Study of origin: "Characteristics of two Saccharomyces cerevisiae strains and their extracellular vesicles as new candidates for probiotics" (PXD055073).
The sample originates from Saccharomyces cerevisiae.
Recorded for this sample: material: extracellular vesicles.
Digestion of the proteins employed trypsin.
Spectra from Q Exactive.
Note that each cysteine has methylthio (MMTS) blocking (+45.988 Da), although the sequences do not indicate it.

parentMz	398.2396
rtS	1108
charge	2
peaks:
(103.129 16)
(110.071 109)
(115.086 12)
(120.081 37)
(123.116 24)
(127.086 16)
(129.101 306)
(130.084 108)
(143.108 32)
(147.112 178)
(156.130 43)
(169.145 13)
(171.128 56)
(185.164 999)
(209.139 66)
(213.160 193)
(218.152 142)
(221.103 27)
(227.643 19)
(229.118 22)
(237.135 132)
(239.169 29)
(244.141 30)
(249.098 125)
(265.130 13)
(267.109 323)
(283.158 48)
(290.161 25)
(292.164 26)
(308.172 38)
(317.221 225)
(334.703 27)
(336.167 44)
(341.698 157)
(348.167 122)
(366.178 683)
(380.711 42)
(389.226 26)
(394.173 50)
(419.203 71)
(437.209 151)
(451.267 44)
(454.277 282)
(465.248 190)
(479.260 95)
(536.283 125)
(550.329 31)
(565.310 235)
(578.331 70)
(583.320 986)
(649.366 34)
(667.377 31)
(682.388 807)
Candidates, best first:
  LVEHVAK | 0.75
Interpreted peaks:
110.071,imm(H)
129.101,y1-18
130.084,y1-17
147.112,y1
185.164,a2
209.139,HV-28 internal
213.160,b2
218.152,y2
227.643,y4^2
229.118,VE internal
237.135,HV internal
249.098,EH-18 internal
267.109,EH internal
283.158,y5-18^2
292.164,y5^2
308.172,HVA internal
317.221,y3
341.698,y6^2
348.167,VEH-18 internal
366.178,VEH internal
451.267,a4
454.277,y4
465.248,VEHV internal
479.260,b4
565.310,y5-18
578.331,b5
583.320,y5
649.366,b6
682.388,y6